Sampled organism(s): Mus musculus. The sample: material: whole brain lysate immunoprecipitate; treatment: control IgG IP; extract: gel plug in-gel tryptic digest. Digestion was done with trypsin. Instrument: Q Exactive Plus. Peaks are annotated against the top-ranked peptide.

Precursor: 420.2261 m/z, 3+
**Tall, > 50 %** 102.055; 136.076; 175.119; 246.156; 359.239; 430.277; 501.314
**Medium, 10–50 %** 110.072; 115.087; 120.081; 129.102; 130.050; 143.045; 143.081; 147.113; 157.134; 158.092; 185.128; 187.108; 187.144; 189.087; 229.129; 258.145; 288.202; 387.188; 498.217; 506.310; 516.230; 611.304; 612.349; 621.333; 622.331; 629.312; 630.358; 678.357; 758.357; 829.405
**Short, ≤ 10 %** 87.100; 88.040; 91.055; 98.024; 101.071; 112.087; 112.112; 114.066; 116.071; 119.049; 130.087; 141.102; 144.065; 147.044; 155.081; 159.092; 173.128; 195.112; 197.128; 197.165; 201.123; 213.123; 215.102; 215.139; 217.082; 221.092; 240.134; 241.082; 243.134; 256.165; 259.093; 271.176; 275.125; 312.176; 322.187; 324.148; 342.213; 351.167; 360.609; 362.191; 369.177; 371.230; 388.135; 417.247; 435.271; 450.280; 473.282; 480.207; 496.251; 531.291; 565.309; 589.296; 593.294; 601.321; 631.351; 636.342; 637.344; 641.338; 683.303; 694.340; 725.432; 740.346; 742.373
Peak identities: [(102.06, "imm E"), (112.09, "imm R-NH3"), (115.09, "internal AA-CO"), (143.08, "internal AA"), (157.13, "internal AL-CO"), (158.09, "y1-NH3"), (175.12, "y1"), (185.13, "internal AL"), (215.14, "internal EL-CO"), (229.13, "y2-NH3"), (240.13, "b2-H2O"), (241.08, "internal EE-H2O"), (243.13, "internal EL"), (246.16, "y2"), (256.17, "internal AAL"), (258.15, "b2"), (259.09, "internal EE"), (342.21, "y3-NH3"), (359.24, "y3"), (369.18, "b3-H2O"), (387.19, "b3"), (388.14, "internal EEE"), (430.28, "y4"), (498.22, "b4-H2O"), (501.31, "y5"), (516.23, "b4"), (601.32, "a5"), (611.30, "b5-H2O"), (629.31, "b5"), (630.36, "y6"), (740.35, "b6-H2O"), (758.36, "b6")]
Possible peptides:
#1 KEEELQ[Deamidated]AALAR (0.99)
Modified residues: deamidation on Q6; Chemical formula: C53H91N15O20; Theoretical neutral mass: 1257.6565 Da; Mass error: -0.0 ppm; Bond coverage: 9 of 10; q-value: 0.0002; Measured neutral mass: 1257.656 Da; Residues whose order the peaks leave open: K1-E2